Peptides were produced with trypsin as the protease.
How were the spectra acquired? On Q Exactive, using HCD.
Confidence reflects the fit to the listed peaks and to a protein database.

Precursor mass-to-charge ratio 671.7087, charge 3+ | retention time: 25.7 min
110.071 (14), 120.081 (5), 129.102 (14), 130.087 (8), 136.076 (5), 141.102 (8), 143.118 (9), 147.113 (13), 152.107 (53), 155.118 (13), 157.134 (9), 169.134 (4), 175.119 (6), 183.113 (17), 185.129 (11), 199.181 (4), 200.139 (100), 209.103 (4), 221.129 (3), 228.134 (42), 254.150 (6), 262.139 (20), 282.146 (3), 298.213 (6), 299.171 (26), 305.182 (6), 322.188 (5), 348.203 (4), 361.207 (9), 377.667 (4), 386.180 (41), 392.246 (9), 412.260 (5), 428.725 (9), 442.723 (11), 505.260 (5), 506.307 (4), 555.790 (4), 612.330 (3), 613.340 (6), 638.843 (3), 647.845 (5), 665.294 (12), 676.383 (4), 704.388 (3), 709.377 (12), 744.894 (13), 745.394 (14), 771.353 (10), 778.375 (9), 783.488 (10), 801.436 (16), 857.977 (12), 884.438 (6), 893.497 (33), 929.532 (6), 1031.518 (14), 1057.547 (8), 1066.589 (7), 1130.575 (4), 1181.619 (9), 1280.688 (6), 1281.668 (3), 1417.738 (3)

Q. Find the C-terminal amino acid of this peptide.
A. The residue is lysine (K).

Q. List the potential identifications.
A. NIAIIAHVDHGK(cr)TTLVDK
Certainty: confident, 99%

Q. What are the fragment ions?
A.
imm H: 110.07
y1-H2O: 129.10
y1-NH3: 130.09
y1: 147.11
IA-CO internal: 157.13
IA internal: 185.13
a2: 200.14
AH internal: 209.10
b2: 228.13
GK(cr) internal: 254.15
y2: 262.14
b3-NH3: 282.15
IAI internal: 298.21
b3: 299.17
IAH internal: 322.19
y3: 361.21
b4: 412.26
y6: 676.38
y12 2+: 709.38
y13 2+: 744.89
y13 2+ M+1: 745.39
y14 2+: 801.44
y15 2+: 857.98
y16 2+: 893.50
y8: 929.53
y9: 1066.59
y10: 1181.62
y11: 1280.69
y12: 1417.74

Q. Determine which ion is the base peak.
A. m/z 200.139 is assigned as a2, that is, the first 2 residues (NI), charge 1+, minus CO.